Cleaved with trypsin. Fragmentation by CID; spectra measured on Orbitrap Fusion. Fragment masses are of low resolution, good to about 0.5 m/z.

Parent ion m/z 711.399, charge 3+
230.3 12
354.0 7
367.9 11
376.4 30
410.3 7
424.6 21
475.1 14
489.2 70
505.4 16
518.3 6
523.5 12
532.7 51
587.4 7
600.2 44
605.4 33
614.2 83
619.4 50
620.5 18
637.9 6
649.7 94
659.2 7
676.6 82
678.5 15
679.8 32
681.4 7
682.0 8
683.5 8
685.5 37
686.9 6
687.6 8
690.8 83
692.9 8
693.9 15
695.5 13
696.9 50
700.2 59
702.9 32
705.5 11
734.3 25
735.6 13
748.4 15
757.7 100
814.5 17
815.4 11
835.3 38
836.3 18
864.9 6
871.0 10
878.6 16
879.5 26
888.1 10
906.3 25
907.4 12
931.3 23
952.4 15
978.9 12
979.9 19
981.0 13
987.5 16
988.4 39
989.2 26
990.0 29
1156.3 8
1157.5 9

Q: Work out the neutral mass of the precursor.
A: 2131.175 Da, which is the difference m/z − 1.00728 multiplied by 3.

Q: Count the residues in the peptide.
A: The peptide has 12 residues.

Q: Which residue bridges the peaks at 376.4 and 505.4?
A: The observed gap, 129.0, agrees with the residue mass of glutamate (E), 129.0.

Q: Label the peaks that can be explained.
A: 367.9 -> b2^2 or y4^2 | 376.4 -> y1 | 489.2 -> b4^2 | 505.4 -> y2 | 532.7 -> b5^2 | 587.4 -> b1 | 614.2 -> b6^2 | 619.4 -> y3 | 620.5 -> y3 13C | 649.7 -> b7^2 | 690.8 -> b8-18^2 or y10-18^2 | 700.2 -> y10^2 or b8^2 | 705.5 -> prec-18^3 | 734.3 -> y4 | 748.4 -> b9-18^2 | 757.7 -> b9^2 | 814.5 -> b10^2 | 835.3 -> y5 | 836.3 -> y5 13C | 906.3 -> y6 | 907.4 -> y6 13C | 1156.3 -> y8

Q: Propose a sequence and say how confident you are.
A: (+229.16)-K(+229.16)FLESYATDNEK(+229.16)
Certainty: 99%
Competing matches: -